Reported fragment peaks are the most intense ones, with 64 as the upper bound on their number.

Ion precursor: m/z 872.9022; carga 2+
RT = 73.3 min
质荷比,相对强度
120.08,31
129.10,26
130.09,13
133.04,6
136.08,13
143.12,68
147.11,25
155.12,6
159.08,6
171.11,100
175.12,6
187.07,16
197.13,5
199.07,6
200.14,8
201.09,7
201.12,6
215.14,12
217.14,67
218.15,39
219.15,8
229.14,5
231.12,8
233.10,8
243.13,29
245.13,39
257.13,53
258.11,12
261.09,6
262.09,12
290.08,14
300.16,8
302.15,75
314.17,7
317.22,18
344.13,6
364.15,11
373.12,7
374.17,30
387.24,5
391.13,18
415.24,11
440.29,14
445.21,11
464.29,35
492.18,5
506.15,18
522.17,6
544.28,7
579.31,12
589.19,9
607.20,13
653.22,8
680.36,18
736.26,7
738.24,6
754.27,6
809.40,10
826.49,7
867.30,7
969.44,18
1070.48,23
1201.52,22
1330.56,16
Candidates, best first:
1. AVMLEMTC[+57.0215]ETDFVAK 0.99
Modifications: carbamidomethylation on C8
Elemental formula: C74H121N17O25S3
Precursor mass error: +1.0 ppm
Matched intensity: 78%
Cleavages seen: 13 of 14
Protein match: Elongation factor Ts (tsf, P61339)
Organism: Treponema denticola
Observed mass: 1743.790 Da
Ion assignments: 120.08 [imm F], 129.10 [y1-18], 130.09 [y1-17], 133.04 [imm C(cam)], 143.12 [a2], 147.11 [y1], 171.11 [b2], 200.14 [y2-18], 201.12 [y2-17], 215.14 [internal-LE-28], 217.14 [internal-ML-28], 218.15 [y2], 231.12 [internal-VM], 233.10 [internal-MT], 243.13 [internal-LE], 245.13 [internal-ML], 261.09 [internal-EM], 262.09 [internal-TC[+57.0215]], 290.08 [internal-C[+57.0215]E], 302.15 [b3], 317.22 [y3], 364.15 [internal-TDF], 373.12 [internal-TC[+57.0215]E-18], 374.17 [internal-MLE], 387.24 [a4], 391.13 [internal-TC[+57.0215]E], 415.24 [b4], 464.29 [y4], 492.18 [internal-TC[+57.0215]ET], 506.15 [internal-C[+57.0215]ETD], 522.17 [internal-EMTC[+57.0215]], 544.28 [b5], 579.31 [y5], 680.36 [y6], 809.40 [y7], 969.44 [y8], 1070.48 [y9], 1201.52 [y10], 1330.56 [y11]

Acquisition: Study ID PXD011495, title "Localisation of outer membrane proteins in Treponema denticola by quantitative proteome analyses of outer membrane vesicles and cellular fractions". The sample originates from Treponema denticola ATCC 35405. Enzyme used for proteolysis: trypsin. The mass spectrometer was Q Exactive.